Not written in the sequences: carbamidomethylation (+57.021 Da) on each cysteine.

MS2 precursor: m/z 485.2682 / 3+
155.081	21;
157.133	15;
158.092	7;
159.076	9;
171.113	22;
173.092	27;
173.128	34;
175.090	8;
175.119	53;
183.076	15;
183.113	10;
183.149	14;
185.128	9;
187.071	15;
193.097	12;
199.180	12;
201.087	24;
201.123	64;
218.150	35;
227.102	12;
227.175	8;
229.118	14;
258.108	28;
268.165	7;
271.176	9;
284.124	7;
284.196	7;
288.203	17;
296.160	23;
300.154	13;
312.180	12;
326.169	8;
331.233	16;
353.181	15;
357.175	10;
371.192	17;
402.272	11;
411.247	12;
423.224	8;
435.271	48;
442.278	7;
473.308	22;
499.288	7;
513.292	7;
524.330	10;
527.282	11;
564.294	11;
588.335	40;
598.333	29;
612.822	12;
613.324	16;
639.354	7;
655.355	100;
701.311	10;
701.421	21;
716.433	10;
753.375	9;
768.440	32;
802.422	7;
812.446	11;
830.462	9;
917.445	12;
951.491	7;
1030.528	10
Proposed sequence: LGLADGPELDAAIAK [almost certain, 99%]
Elemental formula: C64H108N16O22 | Calculated mass: 1452.7824 Da | Mass error: +0.2 ppm | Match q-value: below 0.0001 | Measured neutral mass: 1452.783 Da | Order not shown by the fragments: L1-G2, A4-G6, A14-K15
Annotated peaks:
201.123 y2-NH3
588.335 y6
218.150 y2
258.108 int. DAA
171.113 b2
473.308 y5
701.421 y7
371.192 int. LDAA
331.233 y3
300.154 int. LAD
527.282 b6
402.272 y4
812.446 y8-H2O
357.175 int. GLAD
753.375 b8
830.462 y8
499.288 a6
284.124 int. GPE
284.196 b3

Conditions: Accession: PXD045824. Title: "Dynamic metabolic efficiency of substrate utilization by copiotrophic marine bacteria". Species listed for the study: Alteromonas macleodii and Ruegeria pomeroyi DSS-3. Protein extracts, tryptic digest; trap and C18 Reprosil-Gold nanoLC column, 190 min formic acid/acetonitrile gradient; Orbitrap Fusion, orbitrap MS1 at 240000 resolution, data-dependent ion-trap MS/MS, label-free. Sample conditions: strain: DSS-3; material: cells; medium: acetate. The peptides come from proteins digested with trypsin. MS used: Orbitrap Fusion.